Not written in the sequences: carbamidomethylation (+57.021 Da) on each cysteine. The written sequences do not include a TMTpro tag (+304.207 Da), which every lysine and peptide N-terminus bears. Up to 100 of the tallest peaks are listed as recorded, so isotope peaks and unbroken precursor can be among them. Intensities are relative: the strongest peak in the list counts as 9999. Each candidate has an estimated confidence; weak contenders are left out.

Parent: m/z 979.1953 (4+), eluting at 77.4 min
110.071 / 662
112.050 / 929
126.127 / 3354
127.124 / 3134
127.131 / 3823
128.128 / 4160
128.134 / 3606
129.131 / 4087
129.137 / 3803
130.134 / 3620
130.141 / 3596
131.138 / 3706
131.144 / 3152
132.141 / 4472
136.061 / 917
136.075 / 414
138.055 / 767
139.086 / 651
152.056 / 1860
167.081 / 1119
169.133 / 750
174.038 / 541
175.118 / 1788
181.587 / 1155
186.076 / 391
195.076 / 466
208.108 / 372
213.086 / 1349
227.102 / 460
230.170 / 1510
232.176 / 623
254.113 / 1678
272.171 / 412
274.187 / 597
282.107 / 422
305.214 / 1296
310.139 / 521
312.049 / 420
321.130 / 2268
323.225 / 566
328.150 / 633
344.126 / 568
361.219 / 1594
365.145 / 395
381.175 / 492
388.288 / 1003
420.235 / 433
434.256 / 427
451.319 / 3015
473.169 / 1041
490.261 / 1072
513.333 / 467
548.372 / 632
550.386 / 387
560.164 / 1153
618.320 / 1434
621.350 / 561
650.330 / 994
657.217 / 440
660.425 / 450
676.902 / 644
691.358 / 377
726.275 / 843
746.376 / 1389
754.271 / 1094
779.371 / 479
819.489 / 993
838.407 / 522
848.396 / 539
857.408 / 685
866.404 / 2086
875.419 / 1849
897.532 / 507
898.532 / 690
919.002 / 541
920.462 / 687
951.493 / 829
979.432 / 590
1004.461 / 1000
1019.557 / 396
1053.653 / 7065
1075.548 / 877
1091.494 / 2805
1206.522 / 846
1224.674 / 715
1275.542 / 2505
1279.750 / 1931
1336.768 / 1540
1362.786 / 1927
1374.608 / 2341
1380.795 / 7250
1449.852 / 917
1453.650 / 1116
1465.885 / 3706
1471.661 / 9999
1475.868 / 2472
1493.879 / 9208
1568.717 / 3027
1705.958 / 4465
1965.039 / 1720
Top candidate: NTTKPETIPDMEDS[+79.9663]PPVS[+79.9663]DSEEQQESVR (very strong)
Modifications: phosphorylation on S14 and phosphorylation on S18; Monoisotopic mass: 3912.7511 Da; Mass error: +0.3 ppm; Source protein: Death-inducer obliterator 1 (Dido1, Q8C9B9); Precursor neutral mass: 3912.752 Da; Stretches of unproven order: N1-T3, P5-E6, P9-D10, E12-S18
Interpreted peaks:
  1471.661 y13-H3PO4
  1493.879 b8
  1380.795 b7
  1053.653 b4
  132.141 reporter ion
  1705.958 b10
  128.128 reporter ion
  129.131 reporter ion
  127.131 reporter ion
  129.137 reporter ion
  131.138 reporter ion
  1465.885 a8
  130.134 reporter ion
  128.134 reporter ion
  130.141 reporter ion
  126.127 reporter ion
  131.144 reporter ion
  127.124 reporter ion
  1568.717 y14-H3PO4
  1091.494 y9
  1275.542 y11-H3PO4
  1475.868 b8-H2O
  1374.608 y12-H3PO4
  1279.750 b6
  1362.786 b7-H2O
  875.419 y7
  175.118 y1
  361.219 y3
  618.320 y5
  746.376 y6
  213.086 internal PD
  305.214 cleaved tag
  490.261 y4
  473.169 internal PDME
  1004.461 y8
  1075.548 b14-H3PO4^2
  1206.522 y10
  857.408 y7-H2O
  328.150 internal PET
  274.187 y2
  344.126 internal PDM
  621.350 b3
  919.002 b11^2
  310.139 internal PET-H2O
  227.102 internal PE

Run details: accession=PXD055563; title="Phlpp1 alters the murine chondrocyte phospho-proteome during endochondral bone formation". The sample under study is from Mus musculus. Recorded for this sample: material: chondrocytes; extract: phosphopeptide enriched (Fe-NTA); fraction: 01. Proteins were subjected to digestion with trypsin. Recorded on Orbitrap Fusion Lumos.